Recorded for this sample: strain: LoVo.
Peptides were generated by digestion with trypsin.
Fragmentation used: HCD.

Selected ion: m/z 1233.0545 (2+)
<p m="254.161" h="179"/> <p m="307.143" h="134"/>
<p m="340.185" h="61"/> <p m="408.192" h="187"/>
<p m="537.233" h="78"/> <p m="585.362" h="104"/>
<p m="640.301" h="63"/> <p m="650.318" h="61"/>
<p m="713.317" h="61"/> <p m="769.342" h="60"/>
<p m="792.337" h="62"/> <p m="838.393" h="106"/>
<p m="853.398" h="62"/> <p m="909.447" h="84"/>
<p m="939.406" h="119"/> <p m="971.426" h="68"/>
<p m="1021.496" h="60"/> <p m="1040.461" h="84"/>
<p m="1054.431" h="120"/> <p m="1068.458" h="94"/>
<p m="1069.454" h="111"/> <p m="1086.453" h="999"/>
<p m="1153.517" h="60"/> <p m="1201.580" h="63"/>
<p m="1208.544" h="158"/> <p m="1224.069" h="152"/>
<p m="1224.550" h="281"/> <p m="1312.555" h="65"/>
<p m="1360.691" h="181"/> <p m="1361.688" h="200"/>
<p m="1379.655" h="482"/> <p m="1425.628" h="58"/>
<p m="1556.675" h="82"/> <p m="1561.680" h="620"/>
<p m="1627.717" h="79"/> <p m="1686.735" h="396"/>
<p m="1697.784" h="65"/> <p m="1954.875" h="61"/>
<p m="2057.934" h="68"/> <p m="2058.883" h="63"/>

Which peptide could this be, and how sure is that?
RPGEAEEMADPELMASTLETC[+57.0215]K - 0.99

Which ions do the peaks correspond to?
* 254.161 = b2
* 307.143 = y2
* 340.185 = PEL internal
* 408.192 = y3
* 537.233 = y4
* 640.301 = b6
* 650.318 = y5
* 713.317 = b13²⁺
* 769.342 = b7
* 838.393 = y7
* 909.447 = y8
* 971.426 = b9
* 1040.461 = y9
* 1068.458 = b10-H2O
* 1069.454 = y19-NH3²⁺
* 1086.453 = b10
* 1224.550 = p-NH3²⁺
* 1312.555 = b12
* 1379.655 = y12
* 1425.628 = b13
* 1556.675 = b14
* 1627.717 = b15
* 1954.875 = y17
* 2057.934 = b19

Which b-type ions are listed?
b2, b6, b7, b9, b10, b12, b13, b14, b15 and b19.

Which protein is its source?
Nucleolar pre-ribosomal-associated protein 1 (URB1, O60287), residues 2035 to 2056.